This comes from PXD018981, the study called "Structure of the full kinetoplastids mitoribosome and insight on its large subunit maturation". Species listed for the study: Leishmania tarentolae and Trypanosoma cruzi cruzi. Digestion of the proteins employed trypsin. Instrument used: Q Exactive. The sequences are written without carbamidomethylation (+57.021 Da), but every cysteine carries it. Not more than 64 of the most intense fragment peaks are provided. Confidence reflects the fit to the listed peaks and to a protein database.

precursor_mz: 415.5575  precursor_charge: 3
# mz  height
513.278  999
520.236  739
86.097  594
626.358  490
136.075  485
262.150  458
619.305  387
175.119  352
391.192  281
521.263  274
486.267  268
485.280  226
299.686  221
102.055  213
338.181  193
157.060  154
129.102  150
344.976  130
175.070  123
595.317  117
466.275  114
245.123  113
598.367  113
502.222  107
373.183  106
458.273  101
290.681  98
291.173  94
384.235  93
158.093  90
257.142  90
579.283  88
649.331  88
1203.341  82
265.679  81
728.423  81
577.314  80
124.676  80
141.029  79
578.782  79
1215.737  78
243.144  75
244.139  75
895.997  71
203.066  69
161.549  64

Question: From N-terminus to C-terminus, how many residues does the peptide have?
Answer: A total of 10 residues.

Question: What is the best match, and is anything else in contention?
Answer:
1. LRNELVEESR (near certain, 99%)

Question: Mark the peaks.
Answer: 86.097: imm(L/I), 102.055: imm(E), 158.093: y1-NH3, 175.119: y1, 244.139: y2-H2O, 245.123: y2-NH3, 257.142: b4^2, 262.150: y2, 373.183: y3-H2O, 384.235: b3, 391.192: y3, 485.280: a4, 502.222: y4-H2O, 513.278: b4, 520.236: y4, 598.367: a5, 619.305: y5, 626.358: b5

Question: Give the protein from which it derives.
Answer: Uncharacterized protein (C3747_146g35, A0A2V2W7M5, Trypanosoma cruzi), residues 653 to 662; the same sequence is also encoded elsewhere (other genes: 2).

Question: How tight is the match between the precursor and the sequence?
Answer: The m/z should be 415.5580 in theory, so the error is -1.1 ppm.